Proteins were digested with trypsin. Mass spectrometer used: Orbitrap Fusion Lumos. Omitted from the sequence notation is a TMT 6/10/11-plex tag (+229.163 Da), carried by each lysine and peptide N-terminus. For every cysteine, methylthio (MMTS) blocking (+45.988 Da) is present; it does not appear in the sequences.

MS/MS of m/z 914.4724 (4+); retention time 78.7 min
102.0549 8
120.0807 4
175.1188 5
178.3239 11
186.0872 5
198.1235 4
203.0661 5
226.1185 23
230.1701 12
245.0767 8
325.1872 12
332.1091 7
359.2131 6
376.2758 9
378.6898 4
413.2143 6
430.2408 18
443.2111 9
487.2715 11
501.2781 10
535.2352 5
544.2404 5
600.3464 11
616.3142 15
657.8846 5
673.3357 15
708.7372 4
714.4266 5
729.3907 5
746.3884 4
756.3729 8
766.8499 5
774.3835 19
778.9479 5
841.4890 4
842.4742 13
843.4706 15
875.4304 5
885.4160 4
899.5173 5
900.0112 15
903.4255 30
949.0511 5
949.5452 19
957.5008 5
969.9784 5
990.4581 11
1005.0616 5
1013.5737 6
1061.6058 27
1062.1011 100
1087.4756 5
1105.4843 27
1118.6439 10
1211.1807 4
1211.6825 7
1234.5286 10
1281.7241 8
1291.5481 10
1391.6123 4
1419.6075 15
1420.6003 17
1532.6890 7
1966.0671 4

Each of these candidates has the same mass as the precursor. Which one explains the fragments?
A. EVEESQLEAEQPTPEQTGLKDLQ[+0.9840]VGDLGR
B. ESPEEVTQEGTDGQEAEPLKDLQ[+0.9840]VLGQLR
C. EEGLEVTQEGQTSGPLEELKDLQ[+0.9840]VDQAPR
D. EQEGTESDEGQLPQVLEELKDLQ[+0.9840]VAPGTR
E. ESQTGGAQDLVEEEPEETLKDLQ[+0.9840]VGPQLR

D, that is, EQEGTESDEGQLPQVLEELKDLQ[+0.9840]VAPGTR. Matching b and y ions: 2 for A, 3 for B, 2 for C, 29 for D and 2 for E.

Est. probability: 99%
Fragment assignments: 175.1188 = y1 | 430.2408 = y4 | 501.2781 = y5 | 600.3464 = y6 | 729.3907 = y7 | 842.4742 = y8 | 957.5008 = y9 | 657.8846 = y10^2 | 714.4266 = y11^2 | 778.9479 = y12^2 | 843.4706 = y13^2 | 900.0112 = y14^2 | 949.5452 = y15^2 | 1013.5737 = y16^2 | 1062.1011 = y17^2 | 1118.6439 = y18^2 | 1211.1807 = y20^2 | 359.2131 = b1 | 487.2715 = b2 | 616.3142 = b3 | 673.3357 = b4 | 774.3835 = b5 | 903.4255 = b6 | 990.4581 = b7 | 1105.4843 = b8 | 1234.5286 = b9 | 1291.5481 = b10 | 1419.6075 = b11 | 1532.6890 = b12 | 413.2143 = y4-17 | 1005.0616 = y16-17^2 | 756.3729 = b5-18 | 885.4160 = b6-18 | 1087.4756 = b8-18 | 746.3884 = a5 | 875.4304 = a6 | 1391.6123 = a11 | 186.0872 = int GQ | 198.1235 = int PQ-28 | 203.0661 = int SD | 226.1185 = int PQ | 245.0767 = int DE | 325.1872 = int PQV | 332.1091 = int ESD | 102.0549 = immonium E | 230.1701 = intact tag | 1211.6825 = y20^2+i | 1420.6003 = b11+i